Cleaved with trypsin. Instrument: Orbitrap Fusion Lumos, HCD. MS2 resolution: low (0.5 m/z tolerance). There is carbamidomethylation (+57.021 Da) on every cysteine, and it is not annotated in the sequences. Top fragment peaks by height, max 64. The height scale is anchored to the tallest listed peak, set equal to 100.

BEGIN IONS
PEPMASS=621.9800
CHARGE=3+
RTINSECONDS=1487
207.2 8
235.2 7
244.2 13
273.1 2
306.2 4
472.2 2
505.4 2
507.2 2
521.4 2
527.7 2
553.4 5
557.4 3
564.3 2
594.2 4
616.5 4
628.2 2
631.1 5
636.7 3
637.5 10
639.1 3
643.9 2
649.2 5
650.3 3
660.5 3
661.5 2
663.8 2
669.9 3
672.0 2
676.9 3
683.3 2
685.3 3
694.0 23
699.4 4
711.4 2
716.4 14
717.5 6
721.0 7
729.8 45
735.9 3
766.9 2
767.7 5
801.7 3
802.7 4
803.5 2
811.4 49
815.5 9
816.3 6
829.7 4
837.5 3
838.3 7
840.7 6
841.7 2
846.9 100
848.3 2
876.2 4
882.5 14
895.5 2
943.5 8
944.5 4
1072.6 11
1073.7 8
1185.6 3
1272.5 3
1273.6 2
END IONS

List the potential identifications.
TAAYANSIEKVYNTYR
Estimated confidence: confident, 99%

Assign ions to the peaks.
244.2: b(3) | 553.4: y(4) | 694.0: y(11)++ | 716.4: y(5) | 717.5: y(5) iso1 | 729.8: y(12)++ | 815.5: y(6) | 816.3: y(6) iso1 | 846.9: y(14)++ | 943.5: y(7) | 944.5: y(7) iso1 | 1072.6: y(8) | 1073.7: y(8) iso1 | 1185.6: y(9)

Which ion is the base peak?
m/z 846.9, ion y(14)++, the last 14 residues (AYANSIEKVYNTYR), charge 2+.

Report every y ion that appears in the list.
y4, y5, y6, y7, y8, y9, y11, y12 and y14.

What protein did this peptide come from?
Glutamate dehydrogenase (gdh-1, Q23621), residues 514 to 529.

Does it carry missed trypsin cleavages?
Cleavage did not occur after K10; the total is 1.